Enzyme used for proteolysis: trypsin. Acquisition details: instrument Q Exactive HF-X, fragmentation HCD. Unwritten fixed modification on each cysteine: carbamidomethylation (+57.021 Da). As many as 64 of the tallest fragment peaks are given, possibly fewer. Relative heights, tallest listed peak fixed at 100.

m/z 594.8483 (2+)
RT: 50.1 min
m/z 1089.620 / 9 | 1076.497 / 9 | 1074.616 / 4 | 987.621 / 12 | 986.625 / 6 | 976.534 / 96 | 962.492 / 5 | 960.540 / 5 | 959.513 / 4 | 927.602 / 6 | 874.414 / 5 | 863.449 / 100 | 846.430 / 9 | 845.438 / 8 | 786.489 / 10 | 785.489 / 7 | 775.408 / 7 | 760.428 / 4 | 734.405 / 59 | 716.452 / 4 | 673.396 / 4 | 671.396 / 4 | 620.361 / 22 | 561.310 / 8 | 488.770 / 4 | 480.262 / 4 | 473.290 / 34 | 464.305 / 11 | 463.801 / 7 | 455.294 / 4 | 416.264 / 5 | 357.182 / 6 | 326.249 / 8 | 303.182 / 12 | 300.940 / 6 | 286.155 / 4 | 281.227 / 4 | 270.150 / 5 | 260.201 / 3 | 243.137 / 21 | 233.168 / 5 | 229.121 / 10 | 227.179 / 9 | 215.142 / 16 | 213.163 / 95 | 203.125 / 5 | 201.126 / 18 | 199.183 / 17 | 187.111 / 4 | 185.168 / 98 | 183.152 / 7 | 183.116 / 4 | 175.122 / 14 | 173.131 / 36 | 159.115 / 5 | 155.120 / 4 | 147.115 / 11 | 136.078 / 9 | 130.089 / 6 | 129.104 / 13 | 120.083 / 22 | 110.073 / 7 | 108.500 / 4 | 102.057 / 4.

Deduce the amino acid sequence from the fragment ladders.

Precursor (2+) at m/z 594.8483: neutral mass 1187.682 Da.

From a start of water plus a proton (19.018), the y ions read from the C-terminal end:
y1 175.122: +156.104 = R
y2 303.182: +128.060 = Q
y3 416.264: +113.082 = L/I
y4 473.290: +57.026 = G
y5 620.361: +147.071 = F
y6 734.405: +114.044 = N
y7 863.449: +129.044 = E
y8 976.534: +113.085 = L/I
y9 1089.620: +113.086 = L/I
From the final y ion to the whole peptide (MH+): 99.07 = V

b ladder, read from the N-terminal end, beginning with a proton (1.007):
b2 213.163: +212.156 = a gap (could be L/I + V, in either order)
b3 326.249: +113.086 = L/I
b4 455.294: +129.045 = E

The matched sequence, VLIENFGIQR, has a theoretical mass of 1187.666 Da. The steps do not tell L from I, so the letters chosen there are not shown by the ladders.

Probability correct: 0.99
Assigned peaks: {"175.12": "y1", "303.18": "y2", "416.26": "y3", "473.29": "y4", "620.36": "y5", "734.41": "y6", "863.45": "y7", "976.53": "y8", "488.77": "y8++", "1089.62": "y9", "213.16": "b2", "326.25": "b3", "455.29": "b4", "286.16": "y2-NH3", "845.44": "y7-H2O", "846.43": "y7-NH3", "959.51": "y8-NH3", "480.26": "y8-NH3++", "185.17": "a2", "199.18": "internal LI-CO", "215.14": "internal IE-CO", "227.18": "internal LI", "243.14": "internal IE", "357.18": "internal IEN", "102.06": "imm. E", "120.08": "imm. F"}